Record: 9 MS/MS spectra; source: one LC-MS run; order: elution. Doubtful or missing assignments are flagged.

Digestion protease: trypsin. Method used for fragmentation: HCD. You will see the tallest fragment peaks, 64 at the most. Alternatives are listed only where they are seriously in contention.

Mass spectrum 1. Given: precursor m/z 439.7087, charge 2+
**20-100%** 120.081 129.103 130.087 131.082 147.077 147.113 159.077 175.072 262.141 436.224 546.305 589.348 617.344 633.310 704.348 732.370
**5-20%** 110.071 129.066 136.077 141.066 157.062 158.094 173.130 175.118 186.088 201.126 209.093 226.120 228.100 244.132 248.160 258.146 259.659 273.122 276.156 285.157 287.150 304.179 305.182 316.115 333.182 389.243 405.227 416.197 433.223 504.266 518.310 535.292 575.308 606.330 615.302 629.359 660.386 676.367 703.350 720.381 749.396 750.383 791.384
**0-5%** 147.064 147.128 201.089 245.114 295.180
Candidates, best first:
1) SSAEDLEK 99%
Assigned peaks:
129.103 → y1-H2O
130.087 → y1-NH3
147.077 → a2
147.113 → y1
157.062 → b2-H2O
175.072 → b2
228.100 → b3-H2O
258.146 → y2-H2O
276.156 → y2
316.115 → int. AED
389.243 → y3
504.266 → y4
615.302 → y5-H2O
633.310 → y5
704.348 → y6
791.384 → y7

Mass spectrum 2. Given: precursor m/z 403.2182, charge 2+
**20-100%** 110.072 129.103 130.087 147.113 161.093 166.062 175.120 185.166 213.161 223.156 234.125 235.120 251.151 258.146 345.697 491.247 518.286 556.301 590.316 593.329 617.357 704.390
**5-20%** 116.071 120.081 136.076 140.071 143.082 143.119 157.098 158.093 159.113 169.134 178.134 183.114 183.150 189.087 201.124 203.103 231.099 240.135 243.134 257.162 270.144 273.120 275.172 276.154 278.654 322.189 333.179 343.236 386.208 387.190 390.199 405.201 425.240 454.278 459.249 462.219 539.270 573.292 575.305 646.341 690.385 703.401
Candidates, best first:
1) TSVLEEK 90%
Assigned peaks:
129.103 → y1-H2O
130.087 → y1-NH3
147.113 → y1
161.093 → a2
189.087 → b2
258.146 → y2-H2O
270.144 → b3-H2O
276.154 → y2
387.190 → y3-H2O
405.201 → y3
518.286 → y4
617.357 → y5
704.390 → y6

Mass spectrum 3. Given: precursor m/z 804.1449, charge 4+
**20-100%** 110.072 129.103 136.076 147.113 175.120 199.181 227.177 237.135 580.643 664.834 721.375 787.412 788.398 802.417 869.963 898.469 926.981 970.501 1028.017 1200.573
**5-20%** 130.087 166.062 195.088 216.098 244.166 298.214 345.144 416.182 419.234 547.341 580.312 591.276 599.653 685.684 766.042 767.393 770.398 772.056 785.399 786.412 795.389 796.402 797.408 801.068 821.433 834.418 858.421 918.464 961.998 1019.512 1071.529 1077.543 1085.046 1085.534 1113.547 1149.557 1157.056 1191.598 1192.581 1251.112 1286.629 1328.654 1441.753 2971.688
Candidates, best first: not identified

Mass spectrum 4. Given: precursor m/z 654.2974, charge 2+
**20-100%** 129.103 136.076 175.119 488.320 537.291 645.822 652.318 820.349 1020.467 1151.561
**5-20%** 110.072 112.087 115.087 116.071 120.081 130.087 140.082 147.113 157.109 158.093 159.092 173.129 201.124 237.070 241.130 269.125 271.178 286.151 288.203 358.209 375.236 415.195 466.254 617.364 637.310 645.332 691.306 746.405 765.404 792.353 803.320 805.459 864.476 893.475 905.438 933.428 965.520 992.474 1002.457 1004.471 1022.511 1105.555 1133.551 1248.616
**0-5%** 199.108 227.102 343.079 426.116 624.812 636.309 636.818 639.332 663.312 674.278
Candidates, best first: not identified

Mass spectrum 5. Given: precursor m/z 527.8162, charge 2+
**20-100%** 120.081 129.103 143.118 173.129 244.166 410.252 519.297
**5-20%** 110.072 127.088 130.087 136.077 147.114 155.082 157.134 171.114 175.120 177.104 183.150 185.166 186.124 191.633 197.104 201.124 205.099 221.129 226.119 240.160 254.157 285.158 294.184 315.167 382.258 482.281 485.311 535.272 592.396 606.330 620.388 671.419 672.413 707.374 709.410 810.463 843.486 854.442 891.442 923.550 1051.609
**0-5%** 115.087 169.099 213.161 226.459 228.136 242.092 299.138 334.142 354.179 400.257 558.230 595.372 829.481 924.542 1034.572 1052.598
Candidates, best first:
1) GLNVSVAGIPK 90%
Assigned peaks:
129.103 → y1-H2O
130.087 → y1-NH3
143.118 → a2
147.114 → y1
171.114 → b2
228.136 → int. VAG
244.166 → y2
285.158 → b3
315.167 → int. SVAG
485.311 → y5
671.419 → y7

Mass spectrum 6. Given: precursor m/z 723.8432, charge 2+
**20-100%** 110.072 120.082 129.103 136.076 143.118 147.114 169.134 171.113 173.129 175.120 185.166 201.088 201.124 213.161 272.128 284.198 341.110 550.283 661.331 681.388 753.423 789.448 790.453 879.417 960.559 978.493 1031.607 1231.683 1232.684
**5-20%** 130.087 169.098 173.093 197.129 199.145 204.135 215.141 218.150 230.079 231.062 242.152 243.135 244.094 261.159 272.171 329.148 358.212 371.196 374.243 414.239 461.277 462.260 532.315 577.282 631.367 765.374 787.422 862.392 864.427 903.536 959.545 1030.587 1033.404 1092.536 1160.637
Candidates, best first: unassigned

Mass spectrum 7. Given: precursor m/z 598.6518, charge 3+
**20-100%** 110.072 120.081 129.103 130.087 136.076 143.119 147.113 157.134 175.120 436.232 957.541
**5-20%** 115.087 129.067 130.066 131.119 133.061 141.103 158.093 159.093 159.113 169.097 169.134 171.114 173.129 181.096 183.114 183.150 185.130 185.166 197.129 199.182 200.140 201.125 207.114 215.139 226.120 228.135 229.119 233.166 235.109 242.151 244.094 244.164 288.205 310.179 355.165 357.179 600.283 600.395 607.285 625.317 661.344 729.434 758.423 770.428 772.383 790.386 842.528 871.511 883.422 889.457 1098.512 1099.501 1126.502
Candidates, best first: no peptide assigned

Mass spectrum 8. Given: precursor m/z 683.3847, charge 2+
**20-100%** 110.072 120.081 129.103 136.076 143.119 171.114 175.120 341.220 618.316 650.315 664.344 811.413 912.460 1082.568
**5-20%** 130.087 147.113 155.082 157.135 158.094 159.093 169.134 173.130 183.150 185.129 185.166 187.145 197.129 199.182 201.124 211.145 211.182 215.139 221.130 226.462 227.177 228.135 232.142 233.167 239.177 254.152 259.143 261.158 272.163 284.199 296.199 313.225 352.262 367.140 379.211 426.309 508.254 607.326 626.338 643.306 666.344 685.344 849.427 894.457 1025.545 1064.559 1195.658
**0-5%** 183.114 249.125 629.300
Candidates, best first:
1) GLLGLTFGVEFGR 90%
Assigned peaks:
120.081 → F immonium
143.119 → a2
158.094 → y1-NH3
171.114 → b2
175.120 → y1
187.145 → int. LT-CO
197.129 → int. LT-H2O
199.182 → int. LL-CO
215.139 → int. LT
221.130 → int. TF-CO
227.177 → int. LL
232.142 → y2
249.125 → int. TF
254.152 → int. GLT-H2O
272.163 → int. GLT
284.199 → b3
313.225 → a4
341.220 → b4
379.211 → y3
508.254 → y4
607.326 → y5
664.344 → y6
811.413 → y7
894.457 → y8-H2O
912.460 → y8
1025.545 → y9
1064.559 → y10-H2O
1082.568 → y10
1195.658 → y11

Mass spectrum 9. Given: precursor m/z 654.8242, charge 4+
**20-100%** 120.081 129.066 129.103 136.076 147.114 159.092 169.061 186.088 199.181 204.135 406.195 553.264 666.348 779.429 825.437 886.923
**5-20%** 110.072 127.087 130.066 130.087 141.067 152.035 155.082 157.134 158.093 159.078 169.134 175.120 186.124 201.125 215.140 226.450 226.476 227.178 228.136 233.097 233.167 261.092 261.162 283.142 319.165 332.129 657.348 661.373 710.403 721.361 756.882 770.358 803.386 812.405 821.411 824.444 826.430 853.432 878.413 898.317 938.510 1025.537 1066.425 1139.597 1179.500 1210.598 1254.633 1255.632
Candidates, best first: unassigned